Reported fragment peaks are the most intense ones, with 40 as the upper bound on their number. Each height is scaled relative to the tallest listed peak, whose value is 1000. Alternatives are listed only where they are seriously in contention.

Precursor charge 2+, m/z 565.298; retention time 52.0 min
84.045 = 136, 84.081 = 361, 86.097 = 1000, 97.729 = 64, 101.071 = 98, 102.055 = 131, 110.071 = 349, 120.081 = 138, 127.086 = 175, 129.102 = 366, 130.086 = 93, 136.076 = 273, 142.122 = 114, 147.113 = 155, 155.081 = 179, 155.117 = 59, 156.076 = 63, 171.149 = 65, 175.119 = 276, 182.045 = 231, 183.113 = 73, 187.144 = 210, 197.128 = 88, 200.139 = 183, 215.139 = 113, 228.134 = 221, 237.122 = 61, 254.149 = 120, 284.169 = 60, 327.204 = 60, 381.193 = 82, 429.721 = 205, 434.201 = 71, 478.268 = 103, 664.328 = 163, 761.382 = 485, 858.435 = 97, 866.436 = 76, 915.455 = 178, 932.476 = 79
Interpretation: LTGPPPSFEGK 99%
Elemental formula: C52H80N12O16
Matched intensity: 63%
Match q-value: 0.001
From protein: Uracil nucleotide/cysteinyl leukotriene receptor (Gpr17, Q6NS65)
Taxon: Mus musculus
Observed mass: 1128.581 Da
Order not shown by the fragments: L1-T2, P6-G10
Identified fragments:
84.045 = 136 "immonium E-H2O", 84.081 = 361 "immonium K-NH3", 86.097 = 1000 "immonium L/I", 97.729 = 64 "?", 101.071 = 98 "?", 102.055 = 131 "immonium E", 110.071 = 349 "?", 120.081 = 138 "immonium F", 127.086 = 175 "internal-GP-CO", 129.102 = 366 "y1-H2O", 130.086 = 93 "y1-NH3", 136.076 = 273 "?", 142.122 = 114 "?", 147.113 = 155 "y1", 155.081 = 179 "internal-GP", 155.117 = 59 "?", 156.076 = 63 "?", 171.149 = 65 "?", 175.119 = 276 "?", 182.045 = 231 "?", 183.113 = 73 "?", 187.144 = 210 "a2", 197.128 = 88 "b2-H2O", 200.139 = 183 "?", 215.139 = 113 "b2", 228.134 = 221 "?", 237.122 = 61 "?", 254.149 = 120 "b3-H2O", 284.169 = 60 "?", 327.204 = 60 "?", 381.193 = 82 "y7 2+", 429.721 = 205 "y8 2+", 434.201 = 71 "?", 478.268 = 103 "?", 664.328 = 163 "y6", 761.382 = 485 "y7", 858.435 = 97 "y8", 866.436 = 76 "?", 915.455 = 178 "y9", 932.476 = 79 "?"

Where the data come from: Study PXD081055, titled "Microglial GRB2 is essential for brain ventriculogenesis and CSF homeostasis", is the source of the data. The sample is from Mus musculus. Whole brain lysed in RIPA, reduced, alkylated, chloroform/methanol precipitated, LysC/trypsin digested, C18 desalted; nanoLC (nanoACQUITY C18, 180 min gradient) on Q Exactive Plus, data-dependent top-20 HCD, label-free quantification. Conditions of this sample: material: whole brain; genotype: wild type (Grb2 fl/fl control). Proteolysis was carried out with trypsin. Instrument used: Q Exactive Plus. Fragmentation used: HCD.